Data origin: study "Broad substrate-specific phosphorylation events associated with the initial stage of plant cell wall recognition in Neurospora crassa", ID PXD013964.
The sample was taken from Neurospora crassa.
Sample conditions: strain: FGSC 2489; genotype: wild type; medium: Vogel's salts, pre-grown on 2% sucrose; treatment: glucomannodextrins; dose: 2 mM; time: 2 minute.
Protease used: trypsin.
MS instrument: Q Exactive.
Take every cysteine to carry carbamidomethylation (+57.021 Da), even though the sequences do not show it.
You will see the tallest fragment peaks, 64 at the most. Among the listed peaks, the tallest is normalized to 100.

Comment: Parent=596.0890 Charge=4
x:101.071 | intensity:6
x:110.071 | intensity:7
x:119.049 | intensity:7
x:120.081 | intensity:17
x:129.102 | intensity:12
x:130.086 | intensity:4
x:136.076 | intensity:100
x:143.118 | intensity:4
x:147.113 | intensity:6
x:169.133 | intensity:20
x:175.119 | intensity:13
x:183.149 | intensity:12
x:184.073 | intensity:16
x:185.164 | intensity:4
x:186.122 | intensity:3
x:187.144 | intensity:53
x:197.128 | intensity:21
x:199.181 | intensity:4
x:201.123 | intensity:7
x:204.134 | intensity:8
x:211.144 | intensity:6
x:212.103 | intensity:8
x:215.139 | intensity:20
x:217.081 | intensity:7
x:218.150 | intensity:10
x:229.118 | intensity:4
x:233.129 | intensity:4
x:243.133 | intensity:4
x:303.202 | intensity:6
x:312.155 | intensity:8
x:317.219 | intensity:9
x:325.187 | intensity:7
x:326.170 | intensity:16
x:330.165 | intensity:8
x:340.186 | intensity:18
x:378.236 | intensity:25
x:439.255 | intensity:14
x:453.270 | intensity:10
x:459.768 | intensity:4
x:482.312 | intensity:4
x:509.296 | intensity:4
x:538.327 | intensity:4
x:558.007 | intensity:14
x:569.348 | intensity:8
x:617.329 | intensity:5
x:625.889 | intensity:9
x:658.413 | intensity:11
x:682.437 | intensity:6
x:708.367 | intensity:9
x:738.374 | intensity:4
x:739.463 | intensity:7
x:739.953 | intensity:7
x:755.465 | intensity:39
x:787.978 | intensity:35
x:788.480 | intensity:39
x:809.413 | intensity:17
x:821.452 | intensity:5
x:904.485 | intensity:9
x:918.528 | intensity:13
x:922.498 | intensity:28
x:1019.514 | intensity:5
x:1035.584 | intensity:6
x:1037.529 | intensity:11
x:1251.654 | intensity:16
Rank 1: TLTAVHDAILTDLVYPVE(me)IVGK, probability 85%
PTMs: methylation on E18
Calculated mass: 2380.3254 Da
Mass error: +0.6 ppm
Cleavages seen: 12 of 21
Neutral mass: 2380.327 Da
Fragment matches: 110.07 (H immonium); 129.10 (y1-H2O); 130.09 (y1-NH3); 136.08 (Y immonium); 147.11 (y1); 186.12 (y2-H2O); 187.14 (a2); 197.13 (b2-H2O); 201.12 (internal DL-CO); 204.13 (y2); 215.14 (b2); 217.08 (internal TD); 229.12 (internal DL); 243.13 (internal VE(me)); 303.20 (y3); 312.16 (internal LTD-H2O); 330.17 (internal LTD); 340.19 (internal PVE(me)); 378.24 (y7++); 453.27 (internal PVE(me)I); 459.77 (y8++); 617.33 (b12-H2O++); 658.41 (y6); 738.37 (b7); 755.47 (y7); 809.41 (b8); 904.49 (b9-H2O); 918.53 (y8); 922.50 (b9); 1035.58 (b10); 1251.65 (b12)